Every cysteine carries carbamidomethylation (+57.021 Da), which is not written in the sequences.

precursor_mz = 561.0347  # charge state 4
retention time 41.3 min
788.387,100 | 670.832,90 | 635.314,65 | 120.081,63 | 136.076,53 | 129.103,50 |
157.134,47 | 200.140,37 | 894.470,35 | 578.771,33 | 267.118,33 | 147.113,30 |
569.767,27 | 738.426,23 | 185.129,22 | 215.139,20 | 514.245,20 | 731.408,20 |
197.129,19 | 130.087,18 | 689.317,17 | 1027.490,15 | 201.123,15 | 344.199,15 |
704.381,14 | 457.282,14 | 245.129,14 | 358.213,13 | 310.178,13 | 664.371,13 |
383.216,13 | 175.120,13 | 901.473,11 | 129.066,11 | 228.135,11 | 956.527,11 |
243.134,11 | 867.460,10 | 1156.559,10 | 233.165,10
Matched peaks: 147.113: y1, 310.178: y2, 738.426: y6, 867.460: y7, 1027.490: y8, 514.245: y8++, 578.771: y9++, 635.314: y10++, 670.832: y11++, 197.129: b2, 344.199: b3, 457.282: b4, 788.387: b7, 901.473: b8, 129.103: y1-H2O, 130.087: y1-NH3, 664.371: y5-NH3, 569.767: y9-H2O++, 157.134: int. IA-CO, 185.129: int. IA, 201.123: int. IS, 215.139: int. LE-CO, 243.134: int. LE, 245.129: int. PF, 358.213: int. PFI, 689.317: int. PFISED, 120.081: immonium F, 136.076: immonium Y
ID: VPFISEDIALECEGKDKYK [98%]
PTMs: only the fixed ones | Cleavages seen: 12 of 18 | Taxon: Arabidopsis thaliana | Residues the ladder does not order: V1-P2, S5-D7, G14-K17

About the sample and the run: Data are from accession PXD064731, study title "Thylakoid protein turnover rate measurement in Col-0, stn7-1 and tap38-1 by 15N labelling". Organism: Arabidopsis thaliana. Proteolytic enzyme: trypsin. Instrument: Orbitrap Exploris 240, HCD.